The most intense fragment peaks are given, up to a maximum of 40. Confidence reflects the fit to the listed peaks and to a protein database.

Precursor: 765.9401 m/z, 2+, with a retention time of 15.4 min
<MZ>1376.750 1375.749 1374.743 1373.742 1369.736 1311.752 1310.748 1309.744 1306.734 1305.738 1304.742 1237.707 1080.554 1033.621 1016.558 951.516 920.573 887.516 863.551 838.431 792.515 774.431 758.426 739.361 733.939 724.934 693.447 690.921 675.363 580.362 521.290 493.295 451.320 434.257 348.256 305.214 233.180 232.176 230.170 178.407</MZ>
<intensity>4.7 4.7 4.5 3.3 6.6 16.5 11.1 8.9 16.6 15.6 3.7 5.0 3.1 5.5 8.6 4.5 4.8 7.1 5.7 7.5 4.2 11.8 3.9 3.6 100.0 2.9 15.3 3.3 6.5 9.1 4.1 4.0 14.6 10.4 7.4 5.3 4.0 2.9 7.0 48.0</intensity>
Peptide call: [TMTpro]-ESM[Oxidation]AVLEK[TMTpro], 99%
Mods: a TMTpro tag on the N-terminus, oxidation on M3 and a TMTpro tag on K8 | Monoisotopic mass: 1529.8620 Da | Precursor error: +2.4 ppm | Explained intensity: 55% | Backbone bonds with an ion: 7 of 7 | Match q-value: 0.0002 | Organism: Homo sapiens | Observed mass: 1529.866 Da
Fragment matches: y1 (451.320) | y2 (580.362) | y3 (693.447) | y4 (792.515) | y5 (863.551) | b1 (434.257) | b2 (521.290) | b4 (739.361) | b5 (838.431) | b6 (951.516) | b7 (1080.554) | y7-CH4SO (1033.621) | b4-CH4SO (675.363) | b5-CH4SO (774.431) | b6-CH4SO (887.516) | b7-CH4SO (1016.558) | a2 (493.295) | p-CH4SO++ (733.939) | intact tag (305.214)

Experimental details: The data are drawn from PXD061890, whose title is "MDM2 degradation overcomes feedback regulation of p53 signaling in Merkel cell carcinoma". Source organism: Homo sapiens. Protease for the digest: trypsin. The measurements used Orbitrap Fusion Lumos as the mass spectrometer and HCD for fragmentation.